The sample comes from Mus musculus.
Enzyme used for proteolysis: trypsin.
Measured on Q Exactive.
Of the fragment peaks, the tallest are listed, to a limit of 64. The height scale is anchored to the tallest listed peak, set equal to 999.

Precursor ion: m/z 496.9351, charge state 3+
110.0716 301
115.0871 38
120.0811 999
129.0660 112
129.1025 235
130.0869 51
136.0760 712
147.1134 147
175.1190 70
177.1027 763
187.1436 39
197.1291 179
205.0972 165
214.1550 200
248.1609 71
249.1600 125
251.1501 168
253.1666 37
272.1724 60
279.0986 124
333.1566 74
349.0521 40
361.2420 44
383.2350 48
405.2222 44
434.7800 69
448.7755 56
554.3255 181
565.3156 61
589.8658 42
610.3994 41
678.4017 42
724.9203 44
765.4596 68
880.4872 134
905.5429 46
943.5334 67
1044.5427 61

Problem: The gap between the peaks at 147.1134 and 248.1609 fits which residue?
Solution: Taking the difference yields 101.0475, in agreement with threonine (T), residue mass 101.0477.

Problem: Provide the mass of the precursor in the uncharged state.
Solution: The expression (m/z − 1.00728) × 3 evaluates to 1487.783 Da.

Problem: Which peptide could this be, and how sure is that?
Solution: GFQIYDGPIHLTK, probability 0.99

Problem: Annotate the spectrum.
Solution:
* 120.0811 = immonium F
* 177.1027 = a2
* 136.0760 = immonium Y
* 110.0716 = immonium H
* 129.1025 = y1-H2O
* 251.1501 = int. IH
* 205.0972 = b2
* 147.1134 = y1
* 880.4872 = y8
* 279.0986 = int. YD
* 333.1566 = b3
* 248.1609 = y2
* 765.4596 = y7
* 130.0869 = y1-NH3
* 383.2350 = y7^2
* 405.2222 = int. GPIH
* 361.2420 = y3

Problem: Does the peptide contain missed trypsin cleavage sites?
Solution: Count: 0.

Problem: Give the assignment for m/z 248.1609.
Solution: m/z 248.1609 = y2; the last 2 residues (TK), charge 1+.